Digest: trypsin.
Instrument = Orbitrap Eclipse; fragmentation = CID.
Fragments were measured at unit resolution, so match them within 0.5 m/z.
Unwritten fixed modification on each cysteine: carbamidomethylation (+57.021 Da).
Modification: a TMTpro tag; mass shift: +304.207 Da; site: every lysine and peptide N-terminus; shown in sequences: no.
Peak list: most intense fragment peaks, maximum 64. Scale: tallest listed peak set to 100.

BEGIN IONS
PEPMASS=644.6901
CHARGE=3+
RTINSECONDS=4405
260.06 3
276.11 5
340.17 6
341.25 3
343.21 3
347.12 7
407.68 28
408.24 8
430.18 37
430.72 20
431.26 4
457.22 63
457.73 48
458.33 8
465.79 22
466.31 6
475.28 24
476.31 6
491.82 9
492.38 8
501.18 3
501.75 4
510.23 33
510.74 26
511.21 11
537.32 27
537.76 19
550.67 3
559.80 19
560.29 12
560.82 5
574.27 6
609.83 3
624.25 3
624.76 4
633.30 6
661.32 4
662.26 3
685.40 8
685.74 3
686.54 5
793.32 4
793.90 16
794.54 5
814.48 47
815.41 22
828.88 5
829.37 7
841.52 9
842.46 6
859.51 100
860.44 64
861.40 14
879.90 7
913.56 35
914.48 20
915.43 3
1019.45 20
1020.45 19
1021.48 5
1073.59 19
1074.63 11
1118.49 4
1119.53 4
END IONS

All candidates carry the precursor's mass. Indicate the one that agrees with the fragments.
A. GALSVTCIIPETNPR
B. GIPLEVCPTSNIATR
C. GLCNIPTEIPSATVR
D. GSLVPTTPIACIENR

GIPLEVCPTSNIATR, labeled B. The b and y ions that match come to 2 for A, 16 for B, 1 for C and 5 for D.

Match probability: 99%
Marked peaks:
276.11  y2 +TR
347.12  y3 +A
574.27  y5 +NI
661.32  y6 +S
859.51  y8 +PT
430.18  y8^2+
1019.45  y9 +C
510.23  y9^2+
1118.49  y10 +V
559.80  y10^2+
624.25  y11^2+ +E
475.28  b2 +GI
685.40  b4 +PL
814.48  b5 +E
913.56  b6 +V
1073.59  b7 +C
537.32  b7^2+
793.90  b12^2+
828.88  b13^2+ +A
457.22  b2-H2O or b6^2+
476.31  b2 iso1
815.41  b5 iso1
860.44  y8 iso1
914.48  b6 iso1
1074.63  b7 iso1
1119.53  y10 iso1